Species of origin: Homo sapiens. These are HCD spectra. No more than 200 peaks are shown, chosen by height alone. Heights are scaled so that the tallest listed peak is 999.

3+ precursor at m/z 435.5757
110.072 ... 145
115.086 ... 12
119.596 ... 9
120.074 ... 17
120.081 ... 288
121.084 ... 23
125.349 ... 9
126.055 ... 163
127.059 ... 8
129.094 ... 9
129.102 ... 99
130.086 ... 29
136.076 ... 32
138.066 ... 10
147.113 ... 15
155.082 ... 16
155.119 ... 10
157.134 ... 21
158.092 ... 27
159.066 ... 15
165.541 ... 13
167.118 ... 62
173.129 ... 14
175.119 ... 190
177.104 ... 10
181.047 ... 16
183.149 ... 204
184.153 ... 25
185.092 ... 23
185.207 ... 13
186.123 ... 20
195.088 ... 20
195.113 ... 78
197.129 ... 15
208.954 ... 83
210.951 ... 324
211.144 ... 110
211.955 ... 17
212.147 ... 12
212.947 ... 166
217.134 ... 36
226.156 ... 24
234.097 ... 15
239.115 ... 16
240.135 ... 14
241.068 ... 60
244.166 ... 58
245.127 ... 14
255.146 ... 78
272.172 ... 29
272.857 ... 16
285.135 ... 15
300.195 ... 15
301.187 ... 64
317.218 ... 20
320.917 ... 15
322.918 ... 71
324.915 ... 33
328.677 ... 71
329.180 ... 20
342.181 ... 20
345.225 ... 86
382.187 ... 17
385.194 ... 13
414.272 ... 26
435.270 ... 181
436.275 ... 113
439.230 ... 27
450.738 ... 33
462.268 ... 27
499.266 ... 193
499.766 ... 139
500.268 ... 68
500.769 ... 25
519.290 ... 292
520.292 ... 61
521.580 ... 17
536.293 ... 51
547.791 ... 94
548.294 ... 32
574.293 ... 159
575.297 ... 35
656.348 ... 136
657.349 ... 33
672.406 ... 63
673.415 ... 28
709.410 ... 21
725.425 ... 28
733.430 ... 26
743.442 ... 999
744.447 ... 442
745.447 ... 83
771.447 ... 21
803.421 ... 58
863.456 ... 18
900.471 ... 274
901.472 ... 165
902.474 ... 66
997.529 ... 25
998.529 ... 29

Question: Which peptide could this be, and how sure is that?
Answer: LPPPPFHGSISR
Reliability: secure

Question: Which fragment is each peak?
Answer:
ion	m/z
imm. H	110.072
imm. F	120.081
imm. F 13C	121.084
y1-NH3	158.092
y1	175.119
a2	183.149
a2 13C	184.153
b2	211.144
b2 13C	212.147
y2-NH3	245.127
y6^2	328.677
y6^2 13C	329.180
int PPF	342.181
int PFH	382.187
y8^2	450.738
y4	462.268
y9^2	499.266
y9^2 13C	499.766
y9^2 13C2	500.268
y9^2 13C3	500.769
y5	519.290
y5 13C	520.292
y10^2	547.791
y10^2 13C	548.294
y6	656.348
y6 13C	657.349
y7	803.421
y8	900.471
y8 13C	901.472
y8 13C2	902.474
y9	997.529
y9 13C	998.529

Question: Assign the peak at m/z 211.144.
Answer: For m/z 211.144, the assignment is b2: the first 2 residues (LP), charge 1+.

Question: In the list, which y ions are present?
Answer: y1, y4, y5, y6, y7, y8, y9 and y10.

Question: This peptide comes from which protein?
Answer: PABIR family member 1 (PABIR3, Q6P4D5), residues 65 to 76.

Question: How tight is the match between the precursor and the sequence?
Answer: The mass error is +1.2 ppm, as the calculated m/z is 435.5752.